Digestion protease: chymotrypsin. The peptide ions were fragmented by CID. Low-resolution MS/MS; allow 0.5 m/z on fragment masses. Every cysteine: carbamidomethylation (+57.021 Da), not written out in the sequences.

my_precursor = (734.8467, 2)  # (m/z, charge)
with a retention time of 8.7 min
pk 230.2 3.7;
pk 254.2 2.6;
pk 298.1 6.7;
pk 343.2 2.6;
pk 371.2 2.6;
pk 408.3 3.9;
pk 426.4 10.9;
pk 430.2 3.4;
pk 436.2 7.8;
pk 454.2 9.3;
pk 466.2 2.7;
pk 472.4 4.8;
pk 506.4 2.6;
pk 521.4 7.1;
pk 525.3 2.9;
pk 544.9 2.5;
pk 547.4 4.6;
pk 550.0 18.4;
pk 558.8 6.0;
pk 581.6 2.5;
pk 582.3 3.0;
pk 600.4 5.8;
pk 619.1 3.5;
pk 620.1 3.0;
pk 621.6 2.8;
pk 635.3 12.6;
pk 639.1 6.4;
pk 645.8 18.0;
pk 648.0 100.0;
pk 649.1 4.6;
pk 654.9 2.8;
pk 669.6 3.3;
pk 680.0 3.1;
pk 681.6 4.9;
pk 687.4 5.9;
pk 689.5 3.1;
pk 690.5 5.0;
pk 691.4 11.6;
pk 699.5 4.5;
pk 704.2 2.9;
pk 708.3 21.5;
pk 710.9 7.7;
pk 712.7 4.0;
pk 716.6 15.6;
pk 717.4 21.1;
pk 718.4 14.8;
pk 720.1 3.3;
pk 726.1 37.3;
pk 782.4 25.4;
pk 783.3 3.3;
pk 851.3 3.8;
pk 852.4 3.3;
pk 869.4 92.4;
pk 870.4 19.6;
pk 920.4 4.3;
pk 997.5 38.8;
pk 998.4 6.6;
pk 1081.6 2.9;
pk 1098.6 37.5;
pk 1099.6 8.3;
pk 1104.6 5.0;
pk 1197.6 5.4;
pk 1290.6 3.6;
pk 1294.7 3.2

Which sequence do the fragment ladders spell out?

Neutral precursor mass: 1467.679 Da, from m/z 734.8467 at charge 2+.

Stepping through the y ions from the C-terminus, beginning from water plus a proton (19.018):
y ion 521.4: +502.4 = unidentified residues
y ion 635.3: +113.9 = N
y ion 782.4: +147.1 = F
y ion 869.4: +87.0 = S
y ion 997.5: +128.1 = K/Q
y ion 1098.6: +101.1 = T
y ion 1197.6: +99.0 = V
y ion 1294.7: +97.1 = P
Spacing between the final y ion and MH+: 174.0 = a gap consistent with S + S

The b ladder begins at 1.007 (a proton) and is read from the N-terminus:
b ion 371.2: +370.2 = unidentified residues
b ion 472.4: +101.2 = T
b ion 600.4: +128.0 = K/Q
b ion 687.4: +87.0 = S
b ion 1104.6: +417.2 = unidentified residues
b ion 1290.6: +186.0 = a gap (could be W, or A + D, or E + G, or S + V, in either order)
End of the b ladder to MH+ - H2O: 160.1 = C(+57.02)

b 1104.6 plus y 521.4 differs from the neutral mass plus two protons by 156.3 = R

That gives [174.0 Da]PVT(K/Q)SFNR[186.0 Da]C; these steps do not settle the rest.

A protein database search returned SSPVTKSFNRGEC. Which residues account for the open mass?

Gap 174.0 -> SS (174.064)
Gap 186.0 -> GE (186.064)
The peptide's calculated mass is 1467.678 Da.

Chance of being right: 0.99
What each peak is: 254.2 b3-H2O+ | 343.2 a4+ | 371.2 b4+ | 426.4 y7-H2O++ | 454.2 b5-H2O+ | 472.4 b5+ | 521.4 y4+ | 550.0 y9++ | 582.3 b6-H2O+ | 600.4 b6+ | 635.3 y5+ | 645.8 b12++ | 648.0 y11++ | 687.4 b7+ | 691.4 y12++ | 726.1 precursor-H2O++ | 782.4 y6+ | 783.3 y6+ 13C | 869.4 y7+ | 870.4 y7+ 13C | 997.5 y8+ | 998.4 y8+ 13C | 1081.6 y9-NH3+ | 1098.6 y9+ | 1099.6 y9+ 13C | 1104.6 b10+ | 1197.6 y10+ | 1290.6 b12+ | 1294.7 y11+